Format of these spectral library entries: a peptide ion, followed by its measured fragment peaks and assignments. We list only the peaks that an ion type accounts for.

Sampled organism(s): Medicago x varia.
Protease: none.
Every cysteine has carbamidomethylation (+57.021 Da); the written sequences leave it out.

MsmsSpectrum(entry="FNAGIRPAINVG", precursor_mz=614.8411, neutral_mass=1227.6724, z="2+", x=[120.081,262.119,912.541,967.567,1054.578,186.123,1026.587,896.529,245.092,169.097,171.113,827.454,185.128,799.461,940.536,659.366,175.108,214.119,234.124,228.135,242.150,950.544,810.422,143.118], i=[1.000,0.354,0.330,0.272,0.269,0.258,0.231,0.214,0.187,0.154,0.153,0.135,0.132,0.131,0.116,0.114,0.111,0.099,0.092,0.091,0.080,0.078,0.078,0.071], ion=["F immonium","b2","a9","y10","b10","int(NV-CO)","a10","y9","b2-NH3","int(PA)","int(GI)","b8","int(AI)","a8","b9","b6","y2","int(NV)","a2","int(IN)","int(AGI)","y10-NH3","b8-NH3","int(GI-CO)"])
Conf.: 99%

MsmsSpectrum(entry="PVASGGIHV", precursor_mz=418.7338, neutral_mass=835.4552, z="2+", x=[169.133,255.145,110.071,86.096,197.129,640.341,273.119,237.135,569.306,622.333,739.411,268.165,251.150,482.274,469.242,308.171,365.191], i=[1.000,0.834,0.760,0.227,0.226,0.155,0.113,0.099,0.080,0.077,0.048,0.048,0.043,0.035,0.031,0.025,0.025], ion=["a2","y2","H immonium","L/I immonium","b2","y7","int(ASGG)","y2-H2O","y6","y7-H2O","y8","b3","int(IH)","y5","b6","int(GIH)","int(GGIH)"])
Conf.: 99%